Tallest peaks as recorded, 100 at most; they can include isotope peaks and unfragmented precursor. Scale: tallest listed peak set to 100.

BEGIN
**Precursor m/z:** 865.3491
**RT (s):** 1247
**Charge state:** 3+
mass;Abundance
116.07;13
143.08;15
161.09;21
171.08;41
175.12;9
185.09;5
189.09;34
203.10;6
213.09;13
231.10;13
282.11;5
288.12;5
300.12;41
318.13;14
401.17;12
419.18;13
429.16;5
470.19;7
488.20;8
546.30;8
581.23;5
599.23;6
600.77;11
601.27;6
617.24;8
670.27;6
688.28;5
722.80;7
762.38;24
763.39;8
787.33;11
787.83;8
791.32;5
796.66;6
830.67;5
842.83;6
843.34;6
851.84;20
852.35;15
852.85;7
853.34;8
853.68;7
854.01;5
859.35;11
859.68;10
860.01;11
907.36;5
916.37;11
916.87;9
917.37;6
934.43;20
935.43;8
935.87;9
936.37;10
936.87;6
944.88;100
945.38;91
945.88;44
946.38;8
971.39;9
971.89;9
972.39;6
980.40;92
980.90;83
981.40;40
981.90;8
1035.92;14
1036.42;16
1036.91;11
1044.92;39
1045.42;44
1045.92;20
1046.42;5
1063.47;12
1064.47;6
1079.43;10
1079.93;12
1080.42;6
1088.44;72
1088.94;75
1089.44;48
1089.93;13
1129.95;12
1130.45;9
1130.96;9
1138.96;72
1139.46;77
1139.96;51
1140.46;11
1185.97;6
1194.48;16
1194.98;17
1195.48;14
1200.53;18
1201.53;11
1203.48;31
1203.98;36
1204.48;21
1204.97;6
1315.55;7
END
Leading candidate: STETSEAGEEEEDHEGDSENKER
Match confidence: almost certain
Alternative assignments: none
Elemental formula: C99H152N30O52 | Error: +3.2 ppm | Matched intensity: 94% | Observed mass: 2593.025 Da
Ions assigned:
- 944.88: y(16)^2+
- 980.40: y(17)^2+
- 945.38: y(16)^2+ 13C
- 980.90: y(17)^2+ 13C
- 1139.46: y(20)^2+ 13C
- 1088.94: y(19)^2+ 13C
- 1088.44: y(19)^2+
- 1138.96: y(20)^2+
- 1139.96: y(20)^2+ 13C2
- 1089.44: y(19)^2+ 13C2
- 945.88: y(16)^2+ 13C2
- 1045.42: y(18)^2+ 13C
- 300.12: b(3)-18
- 171.08: b(2)-18
- 981.40: y(17)^2+ 13C2
- 1044.92: y(18)^2+
- 1203.98: y(21)^2+ 13C
- 189.09: b(2)
- 1203.48: y(21)^2+
- 762.38: y(6)
- 1204.48: y(21)^2+ 13C2
- 161.09: a(2)
- 851.84: y(14)^2+
- 934.43: y(8)
- 1045.92: y(18)^2+ 13C2
- 1200.53: y(10)
- 1194.98: y(21)-18^2+ 13C
- 1194.48: y(21)-18^2+
- 1036.42: y(18)-18^2+ 13C
- 852.35: y(14)^2+ 13C
- 1035.92: y(18)-18^2+
- 1195.48: y(21)-18^2+ 13C2
- 318.13: b(3)
- 1089.93: y(19)^2+ 13C3
- 419.18: b(4)
- 231.10: internal TE
- 213.09: internal TE-18
- 1063.47: y(9)
- 401.17: b(4)-18
- 1129.95: y(20)-18^2+
- 1079.93: y(19)-18^2+ 13C
- 1140.46: y(20)^2+ 13C3
- 787.33: y(13)^2+
- 860.01: precursor-18^3+ 13C2
- 1201.53: y(10) 13C
- 916.37: y(15)^2+
- 859.35: precursor-18^3+
- 1036.91: y(18)-18^2+ 13C2
- 600.77: y(10)^2+
- 936.37: y(16)-18^2+ 13C
- 1079.43: y(19)-18^2+
- 859.68: precursor-18^3+ 13C
- 1130.45: y(20)-18^2+ 13C
- 916.87: y(15)^2+ 13C
- 175.12: y(1)
- 971.39: y(17)-18^2+
- 1130.96: y(20)-18^2+ 13C2
- 971.89: y(17)-18^2+ 13C
- 935.87: y(16)-18^2+
- 946.38: y(16)^2+ 13C3
- 763.39: y(6) 13C
- 546.30: y(4)
- 935.43: y(8) 13C
- 981.90: y(17)^2+ 13C3
- 787.83: y(13)^2+ 13C
- 617.24: b(6)-18
- 488.20: b(5)-18
- 1315.55: y(11)
- 722.80: y(12)^2+
- 852.85: y(14)^2+ 13C2
- 936.87: y(16)-18^2+ 13C2
- 1080.42: y(19)-18^2+ 13C2
- 917.37: y(15)^2+ 13C2
- 1064.47: y(9) 13C
- 601.27: y(10)^2+ 13C
- 203.10: internal TE-28
- 972.39: y(17)-18^2+ 13C2
- 842.83: y(14)-18^2+
- 1046.42: y(18)^2+ 13C3
- 907.36: y(15)-18^2+
- 288.12: internal SEA
- 688.28: b(7)-18

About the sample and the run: Biological source: Homo sapiens. For these spectra the fragmentation method was HCD.